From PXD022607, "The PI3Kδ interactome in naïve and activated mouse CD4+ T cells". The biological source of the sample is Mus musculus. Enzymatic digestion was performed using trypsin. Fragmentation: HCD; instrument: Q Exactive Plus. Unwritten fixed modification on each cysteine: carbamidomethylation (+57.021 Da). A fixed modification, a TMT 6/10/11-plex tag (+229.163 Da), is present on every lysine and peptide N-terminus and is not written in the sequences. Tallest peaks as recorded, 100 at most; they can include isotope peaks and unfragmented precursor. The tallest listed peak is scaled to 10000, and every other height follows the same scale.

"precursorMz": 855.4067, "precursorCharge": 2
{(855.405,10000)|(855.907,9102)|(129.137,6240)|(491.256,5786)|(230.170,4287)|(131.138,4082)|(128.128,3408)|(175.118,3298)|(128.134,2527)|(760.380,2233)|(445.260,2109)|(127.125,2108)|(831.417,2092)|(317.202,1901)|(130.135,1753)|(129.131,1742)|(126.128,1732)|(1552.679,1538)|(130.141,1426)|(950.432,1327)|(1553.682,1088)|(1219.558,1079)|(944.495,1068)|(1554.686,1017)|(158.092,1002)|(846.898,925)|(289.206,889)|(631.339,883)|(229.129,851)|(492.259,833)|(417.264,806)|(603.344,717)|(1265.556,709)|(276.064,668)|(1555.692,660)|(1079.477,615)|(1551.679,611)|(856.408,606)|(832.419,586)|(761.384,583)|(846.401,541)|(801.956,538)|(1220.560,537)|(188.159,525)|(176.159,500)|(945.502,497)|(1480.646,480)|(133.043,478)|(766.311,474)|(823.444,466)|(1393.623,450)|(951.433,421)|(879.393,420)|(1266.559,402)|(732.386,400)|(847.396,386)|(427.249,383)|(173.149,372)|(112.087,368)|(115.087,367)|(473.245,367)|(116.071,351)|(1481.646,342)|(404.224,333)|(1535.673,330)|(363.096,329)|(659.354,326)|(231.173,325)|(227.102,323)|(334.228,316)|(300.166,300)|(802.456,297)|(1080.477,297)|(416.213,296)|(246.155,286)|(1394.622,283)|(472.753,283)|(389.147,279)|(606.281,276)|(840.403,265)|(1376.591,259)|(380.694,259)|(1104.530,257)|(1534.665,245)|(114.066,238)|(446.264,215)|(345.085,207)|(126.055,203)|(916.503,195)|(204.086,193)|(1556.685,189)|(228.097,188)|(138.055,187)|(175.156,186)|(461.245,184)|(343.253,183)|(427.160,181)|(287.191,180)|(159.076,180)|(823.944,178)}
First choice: SQWEALCDSSAAR (0.99)
Theoretical neutral mass: 1708.8042 Da
Precursor mass error: -3.1 ppm
Intensity explained: 86%
Bond coverage: 12 of 12
Observed mass: 1708.799 Da
Order not shown by the fragments: none
Fragment annotation: 112.087 imm(R-NH3), 126.128 tag reporter, 127.125 tag reporter, 128.128 tag reporter, 128.134 tag reporter, 129.131 tag reporter, 129.137 tag reporter, 130.135 tag reporter, 130.141 tag reporter, 131.138 tag reporter, 133.043 imm(C(cam)), 158.092 y1-NH3, 159.076 int SA, 175.118 y1, 229.129 y2-NH3, 230.170 tag ion, 231.173 tag ion M+1, 246.155 y2, 276.064 int CD, 289.206 a1, 300.166 y3-NH3, 317.202 b1, 345.085 int CDS-H2O, 363.096 int CDS, 389.147 int LCD, 404.224 y4, 417.264 a2, 427.249 b2-H2O, 445.260 b2, 446.264 b2 M+1, 473.245 y5-H2O, 491.256 y5, 492.259 y5 M+1, 603.344 a3, 606.281 y6, 631.339 b3, 732.386 a4, 760.380 b4, 761.384 b4 M+1, 766.311 y7, 831.417 b5, 832.419 b5 M+1, 846.401 parent-H2O++, 846.898 parent-NH3++, 847.396 parent-NH3++ M+1, 855.405 parent++, 855.907 parent++ M+1, 856.408 parent++ M+2, 879.393 y8, 916.503 a6, 944.495 b6, 945.502 b6 M+1, 950.432 y9, 951.433 y9 M+1, 1079.477 y10, 1080.477 y10 M+1, 1104.530 b7, 1219.558 b8, 1220.560 b8 M+1, 1265.556 y11, 1266.559 y11 M+1, 1376.591 b10-NH3, 1393.623 b10, 1394.622 b10 M+1